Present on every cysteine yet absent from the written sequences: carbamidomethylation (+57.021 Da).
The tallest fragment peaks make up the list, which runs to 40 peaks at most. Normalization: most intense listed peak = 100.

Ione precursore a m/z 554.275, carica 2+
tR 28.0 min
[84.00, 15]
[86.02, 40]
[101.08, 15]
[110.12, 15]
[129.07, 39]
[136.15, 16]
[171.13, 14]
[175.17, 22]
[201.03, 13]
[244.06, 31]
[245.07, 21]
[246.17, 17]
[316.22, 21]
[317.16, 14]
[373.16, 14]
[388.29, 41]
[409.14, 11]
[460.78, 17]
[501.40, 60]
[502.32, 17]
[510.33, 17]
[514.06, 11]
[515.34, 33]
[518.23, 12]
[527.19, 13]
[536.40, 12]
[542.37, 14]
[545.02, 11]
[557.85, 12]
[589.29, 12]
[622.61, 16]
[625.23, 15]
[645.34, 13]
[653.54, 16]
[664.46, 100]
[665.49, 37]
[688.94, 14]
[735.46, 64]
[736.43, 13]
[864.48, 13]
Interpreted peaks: L/I immonium at 86.02, a2 at 101.08, b2 at 129.07, Y immonium at 136.15, y1 at 175.17, b3 at 244.06, y2 at 246.17, b4 at 373.16, y4 at 388.29, y5 at 501.40, y5 13C at 502.32, b6-H2O at 589.29, y6 at 664.46, y6 13C at 665.49, y7 at 735.46, y7 13C at 736.43, y8 at 864.48
Rank 1: GADEAYIAAAR [99%]
Explained intensity: 61%; Bonds covered: 8 of 10; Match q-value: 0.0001; Source protein: Uncharacterized protein (TGME49_252340, S8FDU5); Protein positions: 1070-1080

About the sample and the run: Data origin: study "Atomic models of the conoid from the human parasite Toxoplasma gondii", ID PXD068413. Sample from Toxoplasma gondii. Proteins were subjected to digestion with trypsin. Tandem mass spectra were obtained on Orbitrap Eclipse. MS2 resolution: low (0.5 m/z tolerance).